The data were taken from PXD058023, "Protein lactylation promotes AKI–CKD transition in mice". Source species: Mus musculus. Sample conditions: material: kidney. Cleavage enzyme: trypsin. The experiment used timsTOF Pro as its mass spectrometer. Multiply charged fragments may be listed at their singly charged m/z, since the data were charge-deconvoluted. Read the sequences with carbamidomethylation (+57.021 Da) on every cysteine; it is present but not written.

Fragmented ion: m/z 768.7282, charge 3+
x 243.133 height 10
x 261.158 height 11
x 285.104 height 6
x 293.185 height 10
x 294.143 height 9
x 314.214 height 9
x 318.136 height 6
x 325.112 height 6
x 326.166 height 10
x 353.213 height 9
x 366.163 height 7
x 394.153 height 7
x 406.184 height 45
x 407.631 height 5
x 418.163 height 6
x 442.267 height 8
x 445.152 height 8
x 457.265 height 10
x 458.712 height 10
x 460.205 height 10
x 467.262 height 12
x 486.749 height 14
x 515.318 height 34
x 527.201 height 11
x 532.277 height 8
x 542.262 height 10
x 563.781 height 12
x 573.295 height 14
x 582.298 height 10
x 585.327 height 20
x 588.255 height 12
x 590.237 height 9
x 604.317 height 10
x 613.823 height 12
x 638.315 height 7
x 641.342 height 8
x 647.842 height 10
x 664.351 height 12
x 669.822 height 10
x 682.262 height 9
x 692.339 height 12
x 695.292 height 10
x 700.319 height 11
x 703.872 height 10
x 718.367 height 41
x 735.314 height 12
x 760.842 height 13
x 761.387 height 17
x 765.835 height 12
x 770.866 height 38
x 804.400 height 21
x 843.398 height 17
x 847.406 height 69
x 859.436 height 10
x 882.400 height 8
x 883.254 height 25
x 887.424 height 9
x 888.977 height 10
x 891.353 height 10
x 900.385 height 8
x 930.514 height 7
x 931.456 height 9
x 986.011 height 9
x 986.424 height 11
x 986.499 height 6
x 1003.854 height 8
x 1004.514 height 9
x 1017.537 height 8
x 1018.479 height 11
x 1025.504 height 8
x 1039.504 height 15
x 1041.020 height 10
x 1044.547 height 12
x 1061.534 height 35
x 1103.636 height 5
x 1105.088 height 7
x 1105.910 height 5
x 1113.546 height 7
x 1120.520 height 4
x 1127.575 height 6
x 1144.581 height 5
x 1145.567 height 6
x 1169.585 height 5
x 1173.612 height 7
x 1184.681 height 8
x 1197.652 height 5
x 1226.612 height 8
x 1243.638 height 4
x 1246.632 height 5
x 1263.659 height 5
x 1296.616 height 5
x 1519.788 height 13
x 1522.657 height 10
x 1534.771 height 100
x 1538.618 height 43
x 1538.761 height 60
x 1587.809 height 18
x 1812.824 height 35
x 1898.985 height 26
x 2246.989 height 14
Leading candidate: LISEEGVDSLTVK[hydroxyisobutyryl]ELQAACR [low]
Fragment matches:
y3: 406.184
y6: 718.367
y7: 847.406
y8: 1061.534
y16++: 931.456
y18++: 1039.504
b8: 843.398
b11: 1144.581
b12: 1243.638
b17: 1898.985
y5-NH3: 588.255
b10-H2O: 1025.504
int. K[hydroxyisobutyryl]EL: 457.265